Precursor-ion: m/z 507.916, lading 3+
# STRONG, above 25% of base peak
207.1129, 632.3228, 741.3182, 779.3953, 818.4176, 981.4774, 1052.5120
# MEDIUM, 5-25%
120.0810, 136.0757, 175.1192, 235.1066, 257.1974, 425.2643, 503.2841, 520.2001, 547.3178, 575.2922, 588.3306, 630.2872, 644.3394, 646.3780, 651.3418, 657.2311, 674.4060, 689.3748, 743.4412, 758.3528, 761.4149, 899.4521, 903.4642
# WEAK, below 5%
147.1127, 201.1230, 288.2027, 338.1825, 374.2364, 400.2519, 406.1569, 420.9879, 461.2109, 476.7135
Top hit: DGVTPAYETYLHR (prob. 0.98)
Formula: C68H100N18O22; Neutral mass: 1520.726 Da
Ion assignments: 981.4774 is y(7) | 1052.5120 is y(8) | 818.4176 is y(6) | 689.3748 is y(5) | 175.1192 is y(1) | 575.2922 is y(9)++ | 588.3306 is y(4) | 425.2643 is y(3) | 136.0757 is imm(Y)

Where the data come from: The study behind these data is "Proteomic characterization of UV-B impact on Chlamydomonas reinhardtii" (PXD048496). The analysed material came from Chlamydomonas reinhardtii. The protein sample was treated with trypsin for digestion. The instrument was Q Exactive HF.